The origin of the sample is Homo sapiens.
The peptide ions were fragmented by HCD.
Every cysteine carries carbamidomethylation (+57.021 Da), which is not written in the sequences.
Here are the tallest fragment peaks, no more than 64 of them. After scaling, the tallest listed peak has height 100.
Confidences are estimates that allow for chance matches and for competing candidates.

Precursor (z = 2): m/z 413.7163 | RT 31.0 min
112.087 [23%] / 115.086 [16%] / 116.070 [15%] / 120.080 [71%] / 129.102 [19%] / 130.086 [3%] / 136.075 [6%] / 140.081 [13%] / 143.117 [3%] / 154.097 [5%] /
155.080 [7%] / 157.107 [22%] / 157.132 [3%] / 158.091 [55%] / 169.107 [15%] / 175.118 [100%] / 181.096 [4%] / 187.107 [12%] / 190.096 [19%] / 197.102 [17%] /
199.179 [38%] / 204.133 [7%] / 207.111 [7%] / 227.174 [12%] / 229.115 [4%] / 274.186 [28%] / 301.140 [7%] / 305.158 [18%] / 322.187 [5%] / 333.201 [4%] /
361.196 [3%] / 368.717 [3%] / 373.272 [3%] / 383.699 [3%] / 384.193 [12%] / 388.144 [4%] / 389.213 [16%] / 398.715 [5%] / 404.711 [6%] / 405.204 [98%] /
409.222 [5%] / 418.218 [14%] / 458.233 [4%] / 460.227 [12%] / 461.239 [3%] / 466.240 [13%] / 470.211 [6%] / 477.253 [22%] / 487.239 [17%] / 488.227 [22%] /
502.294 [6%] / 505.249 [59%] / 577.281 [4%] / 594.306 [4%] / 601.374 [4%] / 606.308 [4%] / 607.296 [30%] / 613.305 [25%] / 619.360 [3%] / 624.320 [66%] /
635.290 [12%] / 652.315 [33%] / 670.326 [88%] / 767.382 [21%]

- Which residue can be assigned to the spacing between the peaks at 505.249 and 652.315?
  Measured gap 147.066 versus residue mass 147.068: a match to phenylalanine (F).

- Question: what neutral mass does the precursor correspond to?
  In daltons, 825.418, from (m/z − 1.00728) × 2.

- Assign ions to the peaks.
  - 175.118: y1
- 405.204: parent-NH3++
- 670.326: y6
- 120.080: imm(F)
- 624.320: a6
- 505.249: b5
- 158.091: y1-NH3
- 652.315: b6
- 613.305: y5
- 112.087: imm(R-NH3)
- 477.253: a5
- 488.227: b5-NH3
- 157.107: y1-H2O
- 305.158: y2-NH3
- 487.239: b5-H2O
- 197.102: b2-NH3
- 418.218: b4
- 466.240: y4
- 635.290: b6-NH3
- 404.711: parent-H2O++
- 409.222: y3
- 322.187: y2
- 333.201: a3
- 361.196: b3

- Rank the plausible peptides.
  RGFGSFR
Match confidence: 99%

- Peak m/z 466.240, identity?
  Ion: y4. m/z: 466.240. Corresponds to the last 4 residues (GSFR), charge 1+.